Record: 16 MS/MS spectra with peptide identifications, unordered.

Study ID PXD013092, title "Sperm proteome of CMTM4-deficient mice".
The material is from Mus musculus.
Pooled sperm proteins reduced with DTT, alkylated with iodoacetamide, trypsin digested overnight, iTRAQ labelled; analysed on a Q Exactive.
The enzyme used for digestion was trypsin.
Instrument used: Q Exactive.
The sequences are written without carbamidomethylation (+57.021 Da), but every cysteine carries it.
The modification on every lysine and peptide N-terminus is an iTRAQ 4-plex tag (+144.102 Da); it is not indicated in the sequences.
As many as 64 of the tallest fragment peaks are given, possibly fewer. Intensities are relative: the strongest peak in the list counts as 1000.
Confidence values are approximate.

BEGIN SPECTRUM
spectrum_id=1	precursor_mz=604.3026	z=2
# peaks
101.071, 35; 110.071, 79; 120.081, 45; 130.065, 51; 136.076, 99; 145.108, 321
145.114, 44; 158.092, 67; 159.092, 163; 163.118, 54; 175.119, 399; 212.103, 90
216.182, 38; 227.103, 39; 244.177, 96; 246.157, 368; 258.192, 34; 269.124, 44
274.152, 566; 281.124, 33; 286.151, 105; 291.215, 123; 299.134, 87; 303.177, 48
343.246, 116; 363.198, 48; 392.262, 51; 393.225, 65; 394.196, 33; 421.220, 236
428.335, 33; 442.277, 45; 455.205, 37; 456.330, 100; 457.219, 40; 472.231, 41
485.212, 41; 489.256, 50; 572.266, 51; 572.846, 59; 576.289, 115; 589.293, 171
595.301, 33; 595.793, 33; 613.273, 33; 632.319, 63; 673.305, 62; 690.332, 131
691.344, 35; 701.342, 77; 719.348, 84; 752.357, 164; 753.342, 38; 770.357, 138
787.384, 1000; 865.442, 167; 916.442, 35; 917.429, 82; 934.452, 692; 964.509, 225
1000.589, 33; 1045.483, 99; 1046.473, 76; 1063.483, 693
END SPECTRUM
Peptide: EFPNSWQR (firm)
Cleavages seen: 7 of 7
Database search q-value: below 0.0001
Precursor neutral mass: 1206.591 Da
Assigned peaks:
ion	m/z
y1	175.119
y2	303.177
y3	489.256
y4	576.289
y5	690.332
y6	787.384
y6++	394.196
y7	934.452
b1	274.152
b2	421.220
b4	632.319
b5	719.348
y1-NH3	158.092
y2-NH3	286.151
y3-NH3	472.231
y5-NH3	673.305
y6-NH3	770.357
y7-H2O	916.442
y7-NH3	917.429
b5-H2O	701.342
a1	246.157
a2	393.225
precursor-H2O++	595.301
precursor-NH3++	595.793
PN internal	212.103
PNS-H2O internal	281.124
PNS internal	299.134
PNSW internal	485.212
PNSWQ internal	613.273
Q immonium	101.071
F immonium	120.081
W immonium	159.092
whole tag	145.108

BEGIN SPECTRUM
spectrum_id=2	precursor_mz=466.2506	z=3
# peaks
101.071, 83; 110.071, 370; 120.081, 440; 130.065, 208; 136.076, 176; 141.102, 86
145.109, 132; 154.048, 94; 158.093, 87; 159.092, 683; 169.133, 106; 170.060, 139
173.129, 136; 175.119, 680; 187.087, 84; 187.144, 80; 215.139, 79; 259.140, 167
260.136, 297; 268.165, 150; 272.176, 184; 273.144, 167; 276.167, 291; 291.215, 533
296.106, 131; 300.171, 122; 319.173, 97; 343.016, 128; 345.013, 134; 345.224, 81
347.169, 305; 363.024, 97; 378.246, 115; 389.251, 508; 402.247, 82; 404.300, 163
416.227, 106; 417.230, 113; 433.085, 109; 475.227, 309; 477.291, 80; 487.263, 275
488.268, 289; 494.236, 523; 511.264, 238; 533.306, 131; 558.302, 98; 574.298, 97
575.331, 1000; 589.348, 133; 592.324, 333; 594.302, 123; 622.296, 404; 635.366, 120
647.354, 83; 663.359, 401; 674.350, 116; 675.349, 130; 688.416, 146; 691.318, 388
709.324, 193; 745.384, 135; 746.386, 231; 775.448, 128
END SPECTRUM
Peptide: DSFQSLWLTR (firm)
Cleavages seen: 9 of 9
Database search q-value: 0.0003
Precursor neutral mass: 1395.730 Da
Assigned peaks:
ion	m/z
y1	175.119
y2	276.167
y3	389.251
y4	575.331
y5	688.416
y6	775.448
b1	260.136
b2	347.169
b3	494.236
b4	622.296
b5	709.324
y1-NH3	158.093
y2-NH3	259.140
y4-NH3	558.302
b5-H2O	691.318
a2	319.173
a4	594.302
LT-CO internal	187.144
LT internal	215.139
LW-CO internal	272.176
LW internal	300.171
Q immonium	101.071
F immonium	120.081
W immonium	159.092
whole tag	145.109

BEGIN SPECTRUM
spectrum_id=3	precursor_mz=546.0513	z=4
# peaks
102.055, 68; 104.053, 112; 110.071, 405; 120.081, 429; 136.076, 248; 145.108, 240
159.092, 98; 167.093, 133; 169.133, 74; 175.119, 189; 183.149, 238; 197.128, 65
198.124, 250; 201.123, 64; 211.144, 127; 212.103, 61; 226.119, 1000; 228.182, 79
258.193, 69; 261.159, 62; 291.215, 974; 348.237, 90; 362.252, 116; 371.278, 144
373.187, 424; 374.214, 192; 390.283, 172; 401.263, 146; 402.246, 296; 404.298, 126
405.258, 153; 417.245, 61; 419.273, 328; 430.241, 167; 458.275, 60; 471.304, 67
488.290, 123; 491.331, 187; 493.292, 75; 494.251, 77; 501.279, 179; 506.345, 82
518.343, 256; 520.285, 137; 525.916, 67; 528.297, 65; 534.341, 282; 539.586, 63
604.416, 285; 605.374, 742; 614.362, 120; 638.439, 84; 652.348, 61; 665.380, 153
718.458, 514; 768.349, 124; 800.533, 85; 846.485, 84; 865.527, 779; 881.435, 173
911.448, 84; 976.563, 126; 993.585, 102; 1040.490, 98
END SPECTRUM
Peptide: ILYMMDEINNPVLTVK (firm)
Cleavages seen: 11 of 15
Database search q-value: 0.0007
Precursor neutral mass: 2180.176 Da
Assigned peaks:
ion	m/z
y1	291.215
y2	390.283
y3	491.331
y4	604.416
y6	800.533
b1	258.193
b2	371.278
b3	534.341
b4	665.380
b6	911.448
b7	1040.490
a3	506.345
E immonium	102.055
M immonium	104.053
Y immonium	136.076
whole tag	145.108

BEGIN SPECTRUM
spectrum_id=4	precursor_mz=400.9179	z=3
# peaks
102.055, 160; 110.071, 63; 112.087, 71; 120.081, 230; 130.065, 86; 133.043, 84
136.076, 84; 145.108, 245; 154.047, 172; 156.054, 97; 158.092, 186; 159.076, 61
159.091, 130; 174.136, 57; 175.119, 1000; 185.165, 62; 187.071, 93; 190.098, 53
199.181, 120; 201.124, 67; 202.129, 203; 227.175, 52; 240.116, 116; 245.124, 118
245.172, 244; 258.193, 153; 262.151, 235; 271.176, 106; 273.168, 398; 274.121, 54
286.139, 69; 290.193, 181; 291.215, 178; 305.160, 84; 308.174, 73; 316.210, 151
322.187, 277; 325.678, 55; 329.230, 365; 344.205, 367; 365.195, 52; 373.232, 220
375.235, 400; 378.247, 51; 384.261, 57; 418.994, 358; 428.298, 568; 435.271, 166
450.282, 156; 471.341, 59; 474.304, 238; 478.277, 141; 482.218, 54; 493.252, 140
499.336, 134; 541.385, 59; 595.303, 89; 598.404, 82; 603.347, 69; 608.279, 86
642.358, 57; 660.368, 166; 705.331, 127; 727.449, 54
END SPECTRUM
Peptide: LAVIGEVLSR (firm)
Cleavages seen: 9 of 9
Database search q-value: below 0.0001
Precursor neutral mass: 1199.732 Da
Assigned peaks:
ion	m/z
y1	175.119
y2	262.151
y3	375.235
y4	474.304
y5	603.347
y6	660.368
b1	258.193
b2	329.230
b3	428.298
b4	541.385
b5	598.404
b6	727.449
y1-NH3	158.092
y2-NH3	245.124
y6-H2O	642.358
GEV internal	286.139
E immonium	102.055
R-NH3 immonium	112.087
whole tag	145.108

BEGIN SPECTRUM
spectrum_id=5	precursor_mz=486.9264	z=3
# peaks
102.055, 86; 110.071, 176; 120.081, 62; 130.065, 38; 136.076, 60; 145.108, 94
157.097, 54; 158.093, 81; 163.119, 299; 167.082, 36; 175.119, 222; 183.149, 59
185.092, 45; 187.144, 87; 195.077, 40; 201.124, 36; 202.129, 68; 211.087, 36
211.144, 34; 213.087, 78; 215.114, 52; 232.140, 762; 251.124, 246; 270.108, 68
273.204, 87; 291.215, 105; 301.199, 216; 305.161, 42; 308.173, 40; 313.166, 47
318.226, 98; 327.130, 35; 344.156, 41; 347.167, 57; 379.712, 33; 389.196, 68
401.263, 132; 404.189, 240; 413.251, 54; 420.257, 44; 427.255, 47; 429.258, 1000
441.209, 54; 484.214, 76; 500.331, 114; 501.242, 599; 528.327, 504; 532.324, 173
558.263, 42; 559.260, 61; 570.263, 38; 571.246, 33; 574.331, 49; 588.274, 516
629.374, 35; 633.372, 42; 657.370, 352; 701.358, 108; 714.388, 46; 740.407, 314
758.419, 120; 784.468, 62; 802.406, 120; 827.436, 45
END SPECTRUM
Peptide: GVQVETISPGDGR (firm)
Cleavages seen: 12 of 12
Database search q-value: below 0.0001
Precursor neutral mass: 1457.757 Da
Assigned peaks:
ion	m/z
y1	175.119
y2	232.140
y3	347.167
y4	404.189
y5	501.242
y5++	251.124
y6	588.274
y7	701.358
y8	802.406
b1	202.129
b2	301.199
b3	429.258
b4	528.327
b5	657.370
b6	758.419
y1-NH3	158.093
y2-NH3	215.114
y5-NH3	484.214
y6-H2O	570.263
y6-NH3	571.246
b6-H2O	740.407
a2	273.204
a3	401.263
a4	500.331
a5	629.374
SP-CO internal	157.097
SP-H2O internal	167.082
SP internal	185.092
IS internal	201.124
PGD internal	270.108
PGDG internal	327.130
E immonium	102.055
whole tag	145.108

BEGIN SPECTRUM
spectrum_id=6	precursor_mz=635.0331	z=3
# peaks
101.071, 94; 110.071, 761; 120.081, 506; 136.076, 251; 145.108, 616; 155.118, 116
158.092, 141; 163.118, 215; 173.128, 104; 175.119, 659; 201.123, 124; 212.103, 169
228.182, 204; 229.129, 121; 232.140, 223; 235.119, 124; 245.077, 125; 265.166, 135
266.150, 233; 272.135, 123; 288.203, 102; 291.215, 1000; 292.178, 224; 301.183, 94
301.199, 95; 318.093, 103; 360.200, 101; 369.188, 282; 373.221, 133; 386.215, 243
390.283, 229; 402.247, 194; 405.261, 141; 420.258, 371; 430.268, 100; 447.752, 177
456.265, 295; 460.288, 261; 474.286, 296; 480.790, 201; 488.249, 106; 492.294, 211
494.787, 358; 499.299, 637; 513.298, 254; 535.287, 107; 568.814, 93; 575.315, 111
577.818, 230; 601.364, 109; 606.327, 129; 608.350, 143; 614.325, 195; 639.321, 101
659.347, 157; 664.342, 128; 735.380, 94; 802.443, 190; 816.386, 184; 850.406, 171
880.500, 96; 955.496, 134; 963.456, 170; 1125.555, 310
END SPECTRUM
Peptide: SQIKNEINIDTLAR (firm)
Cleavages seen: 9 of 13
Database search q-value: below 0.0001
Precursor neutral mass: 1902.077 Da
Assigned peaks:
ion	m/z
y1	175.119
y4	460.288
y5	575.315
y7	802.443
b1	232.140
b2	360.200
b5++	430.268
b6++	494.787
b8++	608.350
y1-NH3	158.092
y2-NH3	229.129
Q immonium	101.071
whole tag	145.108

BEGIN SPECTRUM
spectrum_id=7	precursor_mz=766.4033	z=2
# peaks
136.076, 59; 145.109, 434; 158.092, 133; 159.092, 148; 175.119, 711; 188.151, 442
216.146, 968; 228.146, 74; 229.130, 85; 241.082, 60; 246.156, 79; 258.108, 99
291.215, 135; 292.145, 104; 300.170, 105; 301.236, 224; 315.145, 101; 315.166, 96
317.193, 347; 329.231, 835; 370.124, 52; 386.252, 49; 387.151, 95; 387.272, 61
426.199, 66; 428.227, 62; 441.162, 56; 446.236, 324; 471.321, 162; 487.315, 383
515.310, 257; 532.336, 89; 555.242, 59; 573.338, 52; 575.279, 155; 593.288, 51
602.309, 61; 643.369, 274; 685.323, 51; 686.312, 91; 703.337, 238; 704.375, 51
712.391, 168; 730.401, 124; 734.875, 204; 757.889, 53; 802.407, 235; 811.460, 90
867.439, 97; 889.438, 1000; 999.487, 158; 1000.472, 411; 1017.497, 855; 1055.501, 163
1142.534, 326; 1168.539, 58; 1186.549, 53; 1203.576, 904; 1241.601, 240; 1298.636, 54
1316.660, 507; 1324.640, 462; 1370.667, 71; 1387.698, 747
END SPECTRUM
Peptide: ALWQSVQEEAAR (firm)
Cleavages seen: 11 of 11
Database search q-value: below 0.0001
Precursor neutral mass: 1530.792 Da
Assigned peaks:
ion	m/z
y1	175.119
y2	246.156
y3	317.193
y4	446.236
y5	575.279
y6	703.337
y7	802.407
y8	889.438
y9	1017.497
y10	1203.576
y11	1316.660
b1	216.146
b2	329.231
b3	515.310
b4	643.369
b5	730.401
y1-NH3	158.092
y2-H2O	228.146
y2-NH3	229.130
y3-NH3	300.170
y4-H2O	428.227
y6-H2O	685.323
y6-NH3	686.312
y9-H2O	999.487
y9-NH3	1000.472
y10-NH3	1186.549
y10-H2O++	593.288
b5-H2O	712.391
b6-H2O	811.460
a1	188.151
a2	301.236
a3	487.315
precursor-NH3++	757.889
QE internal	258.108
WQ internal	315.145
QSV internal	315.166
QEE internal	387.151
W immonium	159.092
whole tag	145.109

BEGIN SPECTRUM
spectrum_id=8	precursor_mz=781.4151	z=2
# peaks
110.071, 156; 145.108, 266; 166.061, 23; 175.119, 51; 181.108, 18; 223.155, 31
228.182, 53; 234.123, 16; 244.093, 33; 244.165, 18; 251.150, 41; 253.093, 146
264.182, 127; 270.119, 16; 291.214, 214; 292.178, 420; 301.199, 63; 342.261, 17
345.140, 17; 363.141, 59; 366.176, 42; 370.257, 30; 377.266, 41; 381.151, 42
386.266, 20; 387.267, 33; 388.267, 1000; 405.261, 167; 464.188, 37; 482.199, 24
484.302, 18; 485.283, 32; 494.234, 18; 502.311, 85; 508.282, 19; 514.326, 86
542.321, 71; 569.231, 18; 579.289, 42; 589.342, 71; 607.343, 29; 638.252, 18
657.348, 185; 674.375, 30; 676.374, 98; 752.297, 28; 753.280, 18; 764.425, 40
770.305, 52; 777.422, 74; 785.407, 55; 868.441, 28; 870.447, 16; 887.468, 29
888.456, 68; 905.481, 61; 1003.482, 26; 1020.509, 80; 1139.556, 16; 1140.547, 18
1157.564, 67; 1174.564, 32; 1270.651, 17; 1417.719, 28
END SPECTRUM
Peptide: FIHDQTSSNPK (firm)
Cleavages seen: 10 of 10
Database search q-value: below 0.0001
Precursor neutral mass: 1560.816 Da
Assigned peaks:
ion	m/z
y1	291.214
y2	388.267
y3	502.311
y4	589.342
y5	676.374
y6	777.422
y7	905.481
y8	1020.509
y9	1157.564
y9++	579.289
y10	1270.651
b1	292.178
b2	405.261
b3	542.321
b4	657.348
b5	785.407
b9	1174.564
y2-H2O	370.257
y3-H2O	484.302
y3-NH3	485.283
y7-H2O	887.468
y7-NH3	888.456
y8-NH3	1003.482
y9-H2O	1139.556
y9-NH3	1140.547
b6-H2O	868.441
a1	264.182
a2	377.266
a3	514.326
IH-CO internal	223.155
DQ internal	244.093
IH internal	251.150
HD internal	253.093
DQT internal	345.140
IHD internal	366.176
HDQ internal	381.151
HDQT internal	482.199
IHDQ internal	494.234
H immonium	110.071
whole tag	145.108

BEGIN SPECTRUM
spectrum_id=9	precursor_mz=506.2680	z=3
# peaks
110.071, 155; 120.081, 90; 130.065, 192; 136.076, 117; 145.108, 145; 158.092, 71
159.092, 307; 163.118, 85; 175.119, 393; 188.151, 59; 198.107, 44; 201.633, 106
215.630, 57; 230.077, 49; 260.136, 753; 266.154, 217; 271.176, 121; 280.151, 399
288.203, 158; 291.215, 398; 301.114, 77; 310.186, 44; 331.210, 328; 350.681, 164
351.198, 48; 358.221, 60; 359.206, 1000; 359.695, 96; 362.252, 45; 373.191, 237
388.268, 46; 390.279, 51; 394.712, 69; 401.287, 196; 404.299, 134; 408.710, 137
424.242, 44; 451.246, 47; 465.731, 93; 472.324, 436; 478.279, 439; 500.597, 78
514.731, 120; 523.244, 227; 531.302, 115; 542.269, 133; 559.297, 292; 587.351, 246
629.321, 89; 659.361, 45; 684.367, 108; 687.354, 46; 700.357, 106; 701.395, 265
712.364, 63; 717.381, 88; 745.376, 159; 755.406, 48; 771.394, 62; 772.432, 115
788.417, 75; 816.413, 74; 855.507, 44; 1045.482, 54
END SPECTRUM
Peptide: REEWANDALLR (firm)
Cleavages seen: 9 of 10
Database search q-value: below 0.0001
Precursor neutral mass: 1515.782 Da
Assigned peaks:
ion	m/z
y1	175.119
y2	288.203
y3	401.287
y4	472.324
y5	587.351
y6	701.395
y6++	351.198
y7	772.432
b2++	215.630
b3	559.297
b3++	280.151
b4	745.376
b4++	373.191
b5	816.413
b5++	408.710
b6++	465.731
b7	1045.482
b7++	523.244
y1-NH3	158.092
y2-NH3	271.176
y6-NH3	684.367
y7-NH3	755.406
b3-NH3	542.269
b7-NH3++	514.731
a3	531.302
a4	717.381
a5	788.417
precursor-NH3+++	500.597
ND internal	230.077
AND internal	301.114
W immonium	159.092
whole tag	145.108

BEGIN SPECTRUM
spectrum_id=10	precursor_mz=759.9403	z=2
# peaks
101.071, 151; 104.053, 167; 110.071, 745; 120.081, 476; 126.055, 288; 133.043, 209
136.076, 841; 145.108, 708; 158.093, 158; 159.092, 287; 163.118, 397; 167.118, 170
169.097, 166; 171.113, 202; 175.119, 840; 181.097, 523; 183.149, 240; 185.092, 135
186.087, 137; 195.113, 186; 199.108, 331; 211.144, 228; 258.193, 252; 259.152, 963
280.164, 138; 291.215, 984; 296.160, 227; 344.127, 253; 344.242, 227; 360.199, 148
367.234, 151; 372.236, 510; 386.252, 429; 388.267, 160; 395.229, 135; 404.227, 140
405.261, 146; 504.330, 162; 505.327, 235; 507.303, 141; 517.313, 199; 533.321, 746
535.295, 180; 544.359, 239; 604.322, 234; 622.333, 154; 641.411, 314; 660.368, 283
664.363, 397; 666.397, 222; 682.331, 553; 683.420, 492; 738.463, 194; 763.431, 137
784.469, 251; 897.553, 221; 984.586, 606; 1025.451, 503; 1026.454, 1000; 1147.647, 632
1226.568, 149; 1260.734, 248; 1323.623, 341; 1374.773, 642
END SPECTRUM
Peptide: NIYSLTPLLGQR (firm)
Cleavages seen: 8 of 11
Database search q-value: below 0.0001
Precursor neutral mass: 1517.866 Da
Assigned peaks:
ion	m/z
y1	175.119
y3	360.199
y6	683.420
y7	784.469
y8	897.553
y9	984.586
y10	1147.647
y11	1260.734
b1	259.152
b2	372.236
b3	535.295
b4	622.333
y1-NH3	158.093
y6-NH3	666.397
b4-H2O	604.322
a2	344.242
a3	507.303
Q immonium	101.071
Y immonium	136.076
whole tag	145.108

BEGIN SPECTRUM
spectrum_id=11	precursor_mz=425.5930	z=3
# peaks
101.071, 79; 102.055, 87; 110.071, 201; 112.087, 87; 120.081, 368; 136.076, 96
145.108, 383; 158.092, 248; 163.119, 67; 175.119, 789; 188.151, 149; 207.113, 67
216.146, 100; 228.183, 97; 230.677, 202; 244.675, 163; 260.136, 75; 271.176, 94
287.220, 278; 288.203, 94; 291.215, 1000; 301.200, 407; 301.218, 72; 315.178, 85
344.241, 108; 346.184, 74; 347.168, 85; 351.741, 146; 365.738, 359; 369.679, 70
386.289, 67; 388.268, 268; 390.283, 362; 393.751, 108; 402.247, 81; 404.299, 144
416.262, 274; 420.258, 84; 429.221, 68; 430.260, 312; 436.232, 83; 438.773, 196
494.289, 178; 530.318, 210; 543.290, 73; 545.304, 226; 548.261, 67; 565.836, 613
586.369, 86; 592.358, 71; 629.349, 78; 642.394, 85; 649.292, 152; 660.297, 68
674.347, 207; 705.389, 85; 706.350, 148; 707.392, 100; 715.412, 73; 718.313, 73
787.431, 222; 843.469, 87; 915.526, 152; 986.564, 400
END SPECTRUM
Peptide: AKLEEQLR (firm)
Cleavages seen: 7 of 7
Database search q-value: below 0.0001
Precursor neutral mass: 1273.757 Da
Assigned peaks:
ion	m/z
y1	175.119
y2	288.203
y3	416.262
y4	545.304
y5	674.347
y6	787.431
y7++	530.318
b1	216.146
b2++	244.675
b3++	301.218
b4++	365.738
b5++	430.260
b6++	494.289
y1-NH3	158.092
y2-NH3	271.176
a1	188.151
Q immonium	101.071
E immonium	102.055
R-NH3 immonium	112.087
whole tag	145.108

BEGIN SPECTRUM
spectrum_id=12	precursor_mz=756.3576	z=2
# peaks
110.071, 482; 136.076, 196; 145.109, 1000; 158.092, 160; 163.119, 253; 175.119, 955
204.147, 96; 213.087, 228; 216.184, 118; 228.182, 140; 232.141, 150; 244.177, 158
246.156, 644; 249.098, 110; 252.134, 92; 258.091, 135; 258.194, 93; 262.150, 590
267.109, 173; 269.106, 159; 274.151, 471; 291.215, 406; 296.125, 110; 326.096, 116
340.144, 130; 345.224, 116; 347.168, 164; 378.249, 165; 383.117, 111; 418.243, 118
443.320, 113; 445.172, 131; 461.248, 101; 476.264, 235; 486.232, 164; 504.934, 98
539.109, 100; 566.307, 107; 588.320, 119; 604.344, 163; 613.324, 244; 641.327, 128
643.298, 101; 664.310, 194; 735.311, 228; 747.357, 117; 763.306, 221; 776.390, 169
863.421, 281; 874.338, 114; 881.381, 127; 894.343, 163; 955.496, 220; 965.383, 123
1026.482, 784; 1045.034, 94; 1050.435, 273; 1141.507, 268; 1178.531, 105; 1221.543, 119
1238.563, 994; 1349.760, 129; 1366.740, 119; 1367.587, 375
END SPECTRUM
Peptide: EPDYSYHMAVR (firm)
Cleavages seen: 9 of 10
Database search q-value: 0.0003
Precursor neutral mass: 1510.701 Da
Assigned peaks:
ion	m/z
y1	175.119
y3	345.224
y4	476.264
y5	613.324
y6	776.390
y7	863.421
y8	1026.482
y9	1141.507
y10	1238.563
b1	274.151
b3	486.232
y1-NH3	158.092
y10-NH3	1221.543
b6-H2O	881.381
a1	246.156
precursor-H2O++	747.357
PD internal	213.087
HM internal	269.106
HMA internal	340.144
PDYSYH internal	763.306
H immonium	110.071
Y immonium	136.076
whole tag	145.109

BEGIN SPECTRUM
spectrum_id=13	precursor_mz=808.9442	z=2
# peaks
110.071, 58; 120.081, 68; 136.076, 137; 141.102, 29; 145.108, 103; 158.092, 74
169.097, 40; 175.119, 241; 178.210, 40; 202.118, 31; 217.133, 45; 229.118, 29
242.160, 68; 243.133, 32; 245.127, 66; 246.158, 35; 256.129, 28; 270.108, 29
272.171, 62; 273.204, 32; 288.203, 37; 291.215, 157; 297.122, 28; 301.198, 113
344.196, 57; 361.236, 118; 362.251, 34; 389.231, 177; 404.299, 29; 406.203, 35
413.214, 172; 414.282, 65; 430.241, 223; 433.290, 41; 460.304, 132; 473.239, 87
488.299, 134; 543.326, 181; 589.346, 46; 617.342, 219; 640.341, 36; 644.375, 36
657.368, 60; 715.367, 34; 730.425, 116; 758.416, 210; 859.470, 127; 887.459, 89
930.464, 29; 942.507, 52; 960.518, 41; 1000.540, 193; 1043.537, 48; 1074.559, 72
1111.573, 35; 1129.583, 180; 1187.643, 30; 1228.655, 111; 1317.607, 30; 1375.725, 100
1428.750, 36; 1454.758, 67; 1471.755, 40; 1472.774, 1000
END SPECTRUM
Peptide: PFVELETNLPASR (firm)
Cleavages seen: 10 of 12
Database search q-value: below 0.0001
Precursor neutral mass: 1615.874 Da
Assigned peaks:
ion	m/z
y1	175.119
y4	430.241
y5	543.326
y6	657.368
y7	758.416
y8	887.459
y9	1000.540
y10	1129.583
y11	1228.655
y12	1375.725
b1	242.160
b2	389.231
b3	488.299
b4	617.342
b5	730.425
b6	859.470
b7	960.518
b8	1074.559
b9	1187.643
y1-NH3	158.092
y2-NH3	245.127
y4-NH3	413.214
y6-NH3	640.341
y10-H2O	1111.573
b7-H2O	942.507
a2	361.236
a3	460.304
a4	589.346
PA-CO internal	141.102
PA internal	169.097
VE internal	229.118
EL internal	243.133
PAS internal	256.129
F immonium	120.081
whole tag	145.108

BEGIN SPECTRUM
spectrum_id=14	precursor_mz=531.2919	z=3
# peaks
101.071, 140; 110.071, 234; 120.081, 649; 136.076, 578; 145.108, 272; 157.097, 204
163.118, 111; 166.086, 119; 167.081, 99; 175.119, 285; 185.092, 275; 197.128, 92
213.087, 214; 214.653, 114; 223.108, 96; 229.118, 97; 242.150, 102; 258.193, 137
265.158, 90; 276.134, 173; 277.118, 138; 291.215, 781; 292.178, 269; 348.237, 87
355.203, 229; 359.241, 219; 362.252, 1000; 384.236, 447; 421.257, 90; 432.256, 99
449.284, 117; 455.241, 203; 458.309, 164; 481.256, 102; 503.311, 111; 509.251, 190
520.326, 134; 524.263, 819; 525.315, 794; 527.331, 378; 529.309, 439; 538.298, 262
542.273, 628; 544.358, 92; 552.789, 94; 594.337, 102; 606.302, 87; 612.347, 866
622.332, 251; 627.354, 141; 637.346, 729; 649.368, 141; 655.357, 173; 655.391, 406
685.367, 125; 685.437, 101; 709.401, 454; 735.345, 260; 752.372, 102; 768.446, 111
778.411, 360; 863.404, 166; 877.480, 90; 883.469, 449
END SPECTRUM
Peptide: FYSLLDPSYAK (firm)
Cleavages seen: 10 of 10
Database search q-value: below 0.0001
Precursor neutral mass: 1590.854 Da
Assigned peaks:
ion	m/z
y1	291.215
y2	362.252
y3	525.315
y4	612.347
y5	709.401
y5++	355.203
b1	292.178
b2	455.241
b3	542.273
b4	655.357
b5	768.446
b6	883.469
y4-H2O	594.337
b3-H2O	524.263
b4-H2O	637.346
PS-CO internal	157.097
PS-H2O internal	167.081
PS internal	185.092
DP internal	213.087
LD internal	229.118
F immonium	120.081
Y immonium	136.076
whole tag	145.108

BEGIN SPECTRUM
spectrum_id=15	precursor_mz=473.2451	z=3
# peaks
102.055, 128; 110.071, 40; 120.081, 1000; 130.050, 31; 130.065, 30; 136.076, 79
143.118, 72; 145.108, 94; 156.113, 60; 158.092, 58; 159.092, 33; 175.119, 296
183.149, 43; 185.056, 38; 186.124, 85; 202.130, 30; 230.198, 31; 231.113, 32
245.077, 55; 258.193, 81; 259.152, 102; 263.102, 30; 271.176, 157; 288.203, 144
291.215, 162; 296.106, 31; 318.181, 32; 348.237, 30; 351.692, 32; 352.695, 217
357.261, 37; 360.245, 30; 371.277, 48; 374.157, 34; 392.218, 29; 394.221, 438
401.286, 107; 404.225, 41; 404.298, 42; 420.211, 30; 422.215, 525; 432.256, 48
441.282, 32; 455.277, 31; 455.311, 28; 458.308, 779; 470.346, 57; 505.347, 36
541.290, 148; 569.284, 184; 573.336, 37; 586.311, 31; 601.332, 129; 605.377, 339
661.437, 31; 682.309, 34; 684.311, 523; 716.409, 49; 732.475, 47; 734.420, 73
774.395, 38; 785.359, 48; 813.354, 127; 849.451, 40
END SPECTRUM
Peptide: GGYFDEFGIIR (firm)
Cleavages seen: 10 of 10
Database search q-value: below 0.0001
Precursor neutral mass: 1416.713 Da
Assigned peaks:
ion	m/z
y1	175.119
y2	288.203
y3	401.286
y4	458.308
y5	605.377
y6	734.420
y7	849.451
b1	202.130
b2	259.152
b3	422.215
b4	569.284
b5	684.311
b6	813.354
y1-NH3	158.092
y2-NH3	271.176
y4-NH3	441.282
y6-H2O	716.409
a3	394.221
a4	541.290
a6	785.359
DE internal	245.077
FD internal	263.102
FGI internal	318.181
E immonium	102.055
F immonium	120.081
Y immonium	136.076
whole tag	145.108

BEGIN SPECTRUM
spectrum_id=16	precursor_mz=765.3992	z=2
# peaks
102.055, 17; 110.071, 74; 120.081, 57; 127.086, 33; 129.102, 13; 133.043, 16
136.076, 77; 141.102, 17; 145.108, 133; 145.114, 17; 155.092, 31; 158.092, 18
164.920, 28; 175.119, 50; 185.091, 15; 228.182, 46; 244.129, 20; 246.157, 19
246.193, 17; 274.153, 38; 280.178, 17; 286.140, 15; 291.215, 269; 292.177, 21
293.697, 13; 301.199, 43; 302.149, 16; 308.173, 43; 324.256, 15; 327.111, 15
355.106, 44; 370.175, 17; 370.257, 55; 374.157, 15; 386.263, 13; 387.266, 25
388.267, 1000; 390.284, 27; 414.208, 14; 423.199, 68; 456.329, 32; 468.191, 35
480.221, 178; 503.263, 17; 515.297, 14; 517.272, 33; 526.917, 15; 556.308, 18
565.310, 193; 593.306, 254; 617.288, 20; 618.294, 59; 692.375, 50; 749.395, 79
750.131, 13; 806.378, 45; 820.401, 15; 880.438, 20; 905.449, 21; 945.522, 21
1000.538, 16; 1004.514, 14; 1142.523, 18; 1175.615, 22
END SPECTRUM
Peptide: YDGLVGMFDPK (firm)
Cleavages seen: 9 of 10
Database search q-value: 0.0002
Precursor neutral mass: 1528.784 Da
Assigned peaks:
ion	m/z
y1	291.215
y2	388.267
b1	308.173
b2	423.199
b3	480.221
b4	593.306
b5	692.375
b6	749.395
b7	880.438
b9	1142.523
y2-H2O	370.257
a1	280.178
a4	565.310
DGL internal	286.140
F immonium	120.081
Y immonium	136.076
whole tag	145.108